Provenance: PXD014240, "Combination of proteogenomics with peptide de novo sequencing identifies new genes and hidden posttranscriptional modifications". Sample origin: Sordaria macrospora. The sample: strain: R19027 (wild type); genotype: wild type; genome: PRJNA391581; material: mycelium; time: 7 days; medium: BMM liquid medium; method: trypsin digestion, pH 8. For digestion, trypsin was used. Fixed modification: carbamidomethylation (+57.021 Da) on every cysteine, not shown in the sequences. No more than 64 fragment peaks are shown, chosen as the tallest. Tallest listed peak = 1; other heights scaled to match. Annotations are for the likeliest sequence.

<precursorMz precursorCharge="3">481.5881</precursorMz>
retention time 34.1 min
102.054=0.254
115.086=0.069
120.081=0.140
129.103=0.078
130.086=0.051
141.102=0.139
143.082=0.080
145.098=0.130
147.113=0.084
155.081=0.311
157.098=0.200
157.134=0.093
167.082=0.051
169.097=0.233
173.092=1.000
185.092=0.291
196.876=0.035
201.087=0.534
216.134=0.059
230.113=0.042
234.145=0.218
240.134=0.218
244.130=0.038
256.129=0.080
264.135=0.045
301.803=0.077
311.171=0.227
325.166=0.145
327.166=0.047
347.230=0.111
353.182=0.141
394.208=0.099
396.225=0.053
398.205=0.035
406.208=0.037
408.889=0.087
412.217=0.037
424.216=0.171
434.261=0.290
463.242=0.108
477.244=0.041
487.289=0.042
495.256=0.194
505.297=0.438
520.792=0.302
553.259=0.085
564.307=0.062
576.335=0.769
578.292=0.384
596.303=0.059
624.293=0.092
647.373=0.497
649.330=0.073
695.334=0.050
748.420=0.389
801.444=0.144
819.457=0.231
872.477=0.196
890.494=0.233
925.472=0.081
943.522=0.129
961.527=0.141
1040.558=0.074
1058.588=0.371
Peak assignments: 173.092 [a2]; 576.335 [y6]; 201.087 [b2]; 647.373 [y7]; 505.297 [y5]; 748.420 [y8]; 1058.588 [y12]; 520.792 [y12-H2O(2+)]; 185.092 [int. PS]; 434.261 [y4]; 102.054 [immonium E]; 890.494 [y10]; 169.097 [int. PA]; 819.457 [y9]; 311.171 [int. PAAA]; 240.134 [int. PAA]; 234.145 [y2]; 157.098 [int. PS-CO]; 872.477 [y10-H2O]; 495.256 [int. PSPAAA]; 424.216 [int. PSPAA]; 801.444 [y9-H2O]; 353.182 [int. PSPA]; 961.527 [y11]; 141.102 [int. PA-CO]; 943.522 [y11-H2O]; 347.230 [y3]; 624.293 [b7]; 553.259 [b6]; 147.113 [y1]; 143.082 [int. AA]; 256.129 [int. SPA]; 129.103 [y1-H2O]; 115.086 [int. AA-CO]; 564.307 [y13-H2O(2+)]; 596.303 [a7]; 216.134 [y2-H2O]; 167.082 [int. PS-H2O]; 130.086 [y1-NH3]; 695.334 [b8]; 327.166 [int. SPAA]; 230.113 [int. AAS]; 487.289 [y5-H2O]; 244.130 [int. AAT]; 412.217 [int. PAAAT]
Hits:
1. AEPSPAAATAAASLSK (confidence 99%)
PTMs: none; Chemical formula: C61H103N17O23; Monoisotopic mass: 1441.7413 Da; Intensity explained: 82%; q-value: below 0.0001; Species: Sordaria macrospora; Neutral mass: 1441.742 Da